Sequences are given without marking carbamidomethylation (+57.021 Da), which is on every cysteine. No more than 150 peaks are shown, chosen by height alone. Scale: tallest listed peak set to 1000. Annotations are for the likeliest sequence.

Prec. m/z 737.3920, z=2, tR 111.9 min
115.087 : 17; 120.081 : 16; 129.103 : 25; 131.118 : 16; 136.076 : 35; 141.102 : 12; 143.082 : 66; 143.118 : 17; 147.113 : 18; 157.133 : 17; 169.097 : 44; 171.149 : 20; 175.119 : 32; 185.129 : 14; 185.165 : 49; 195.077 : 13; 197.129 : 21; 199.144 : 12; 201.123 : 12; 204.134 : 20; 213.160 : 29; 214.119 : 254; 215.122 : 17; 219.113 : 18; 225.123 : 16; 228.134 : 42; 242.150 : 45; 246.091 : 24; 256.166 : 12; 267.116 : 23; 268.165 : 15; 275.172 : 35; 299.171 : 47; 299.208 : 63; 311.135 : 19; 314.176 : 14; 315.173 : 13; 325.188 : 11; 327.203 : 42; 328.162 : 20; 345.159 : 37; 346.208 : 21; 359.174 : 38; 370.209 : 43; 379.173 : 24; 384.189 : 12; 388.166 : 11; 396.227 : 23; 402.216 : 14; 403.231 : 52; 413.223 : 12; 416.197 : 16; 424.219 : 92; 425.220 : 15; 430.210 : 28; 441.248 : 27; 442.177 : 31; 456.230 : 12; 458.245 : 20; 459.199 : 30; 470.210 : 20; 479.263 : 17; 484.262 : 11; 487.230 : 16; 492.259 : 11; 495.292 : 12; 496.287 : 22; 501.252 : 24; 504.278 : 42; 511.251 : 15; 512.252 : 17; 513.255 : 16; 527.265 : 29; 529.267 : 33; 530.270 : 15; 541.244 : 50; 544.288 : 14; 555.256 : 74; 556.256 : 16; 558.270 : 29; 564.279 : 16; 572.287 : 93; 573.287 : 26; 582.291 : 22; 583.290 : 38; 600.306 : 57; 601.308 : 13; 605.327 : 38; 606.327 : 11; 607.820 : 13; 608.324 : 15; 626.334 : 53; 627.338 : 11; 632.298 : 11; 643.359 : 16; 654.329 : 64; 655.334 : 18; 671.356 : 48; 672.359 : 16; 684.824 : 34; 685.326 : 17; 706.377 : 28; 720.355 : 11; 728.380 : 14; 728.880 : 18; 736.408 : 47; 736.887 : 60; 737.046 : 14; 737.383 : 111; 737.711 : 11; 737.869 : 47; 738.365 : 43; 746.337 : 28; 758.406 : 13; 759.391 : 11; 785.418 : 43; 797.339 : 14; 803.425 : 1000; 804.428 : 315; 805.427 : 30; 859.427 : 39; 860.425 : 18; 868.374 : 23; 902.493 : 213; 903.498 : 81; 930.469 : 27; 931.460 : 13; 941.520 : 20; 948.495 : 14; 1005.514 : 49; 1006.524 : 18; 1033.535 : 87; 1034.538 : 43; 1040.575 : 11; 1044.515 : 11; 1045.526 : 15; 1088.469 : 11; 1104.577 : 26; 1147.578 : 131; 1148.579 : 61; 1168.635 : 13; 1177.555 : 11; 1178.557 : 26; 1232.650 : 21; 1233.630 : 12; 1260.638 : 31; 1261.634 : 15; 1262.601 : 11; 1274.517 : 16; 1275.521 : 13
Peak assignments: y1 175.119 | y3 379.173 | y4 492.259 | y8 948.495 | y9 1005.514 | y10 1104.577 | y11 1232.650 | b2 242.150 | b3 370.209 | y8-17 931.460 | y9-64 941.520 | y10-17^2+ 544.288 | y11-64 1168.635 | y11-18^2+ 607.820 | b2-17 225.123 | precursor-17^2+ 728.880 | y11-18^2+ M+1 608.324 | y9 M+1 1006.524
Potential peptides:
- LQQVGSQQLLGM[+15.9949]R (90%)
Modified residues: oxidation on M12
Molecular formula: C61H108N20O20S
Monoisotopic mass: 1472.7769 Da
Error: -5.1 ppm
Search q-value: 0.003
Precursor neutral mass: 1472.769 Da
Residues whose order the peaks leave open: L1-Q2, S6-L9, G11-M12

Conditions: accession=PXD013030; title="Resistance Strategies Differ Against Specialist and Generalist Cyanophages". Sample conditions: organism: Synechococcus; treatment: cyanophage infection. The protein sample was treated with trypsin for digestion. MS/MS on Q Exactive, fragmentation by HCD.